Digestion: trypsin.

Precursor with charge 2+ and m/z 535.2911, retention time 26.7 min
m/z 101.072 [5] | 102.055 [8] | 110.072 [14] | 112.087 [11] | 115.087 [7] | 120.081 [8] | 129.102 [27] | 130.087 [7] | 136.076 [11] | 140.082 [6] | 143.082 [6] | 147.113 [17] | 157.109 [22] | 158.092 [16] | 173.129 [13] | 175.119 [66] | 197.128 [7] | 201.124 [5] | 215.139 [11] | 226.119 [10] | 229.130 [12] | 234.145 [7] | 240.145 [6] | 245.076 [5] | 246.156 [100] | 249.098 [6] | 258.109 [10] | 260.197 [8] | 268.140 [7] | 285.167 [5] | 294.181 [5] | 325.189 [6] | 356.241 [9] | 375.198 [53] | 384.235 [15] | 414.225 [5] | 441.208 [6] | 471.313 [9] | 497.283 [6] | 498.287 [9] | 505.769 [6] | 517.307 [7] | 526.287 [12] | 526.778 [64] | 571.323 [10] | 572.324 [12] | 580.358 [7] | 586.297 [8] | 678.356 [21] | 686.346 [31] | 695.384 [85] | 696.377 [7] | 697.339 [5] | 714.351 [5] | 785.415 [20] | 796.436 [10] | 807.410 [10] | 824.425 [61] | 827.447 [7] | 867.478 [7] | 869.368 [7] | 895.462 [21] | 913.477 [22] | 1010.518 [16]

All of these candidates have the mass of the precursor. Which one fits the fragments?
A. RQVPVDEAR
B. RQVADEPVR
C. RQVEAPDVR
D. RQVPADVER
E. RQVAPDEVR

Answer: A
Matched b and y ions stand at 12 for A, 7 for B, 7 for C, 7 for D and 7 for E.

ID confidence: firm, 99%
Explained peaks:
ion	m/z
y1	175.119
y2	246.156
y3	375.198
y6	686.346
y7	785.415
y8	913.477
b2	285.167
b3	384.235
b5	580.358
b6	695.384
b7	824.425
b8	895.462
y1-H2O	157.109
y1-NH3	158.092
y2-NH3	229.130
b2-NH3	268.140
b6-NH3	678.356
a3	356.241
a7	796.436
p-H2O 2+	526.287
p-NH3 2+	526.778
VP internal	197.128
DE internal	245.076
QVP internal	325.189
imm Q	101.072
imm E	102.055
imm R-NH3	112.087